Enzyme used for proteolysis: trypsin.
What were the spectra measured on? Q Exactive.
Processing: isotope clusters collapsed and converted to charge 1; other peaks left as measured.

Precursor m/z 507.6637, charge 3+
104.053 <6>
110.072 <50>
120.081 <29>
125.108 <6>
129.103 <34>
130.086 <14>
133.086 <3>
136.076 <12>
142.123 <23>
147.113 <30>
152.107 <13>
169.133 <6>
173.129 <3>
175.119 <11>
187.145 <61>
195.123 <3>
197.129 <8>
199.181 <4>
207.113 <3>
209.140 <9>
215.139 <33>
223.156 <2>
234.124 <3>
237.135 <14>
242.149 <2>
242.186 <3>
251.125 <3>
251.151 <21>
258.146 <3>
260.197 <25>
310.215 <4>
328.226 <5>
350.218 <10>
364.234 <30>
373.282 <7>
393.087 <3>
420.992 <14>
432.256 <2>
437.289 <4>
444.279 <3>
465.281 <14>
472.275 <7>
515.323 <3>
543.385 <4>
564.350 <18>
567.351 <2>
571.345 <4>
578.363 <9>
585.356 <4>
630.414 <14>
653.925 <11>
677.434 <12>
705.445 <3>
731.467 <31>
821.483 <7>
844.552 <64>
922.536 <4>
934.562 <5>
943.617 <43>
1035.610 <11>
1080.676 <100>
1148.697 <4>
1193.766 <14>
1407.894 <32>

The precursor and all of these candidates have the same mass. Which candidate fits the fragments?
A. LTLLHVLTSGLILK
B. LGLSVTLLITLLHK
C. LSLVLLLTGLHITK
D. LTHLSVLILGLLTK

Best fit: A
Count the b and y ions that match: 19 for A, 3 for B, 2 for C and 5 for D.

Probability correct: 0.99
Marked peaks: 147.113 is y1, 260.197 is y2, 373.282 is y3, 187.145 is y3++, 543.385 is y5, 630.414 is y6, 731.467 is y7, 844.552 is y8, 943.617 is y9, 1080.676 is y10, 1193.766 is y11, 653.925 is y12++, 1407.894 is y13, 215.139 is b2, 328.226 is b3, 578.363 is b5, 677.434 is b6, 1035.610 is b10, 1148.697 is b11, 129.103 is y1-H2O, 130.086 is y1-NH3, 242.186 is y2-H2O, 197.129 is b2-H2O, 310.215 is b3-H2O, 209.140 is HV-CO internal, 223.156 is LH-CO internal, 237.135 is HV internal, 251.151 is LH internal, 258.146 is SGL internal, 350.218 is LHV internal, 364.234 is LLH internal, 465.281 is TLLH internal, 110.072 is immonium H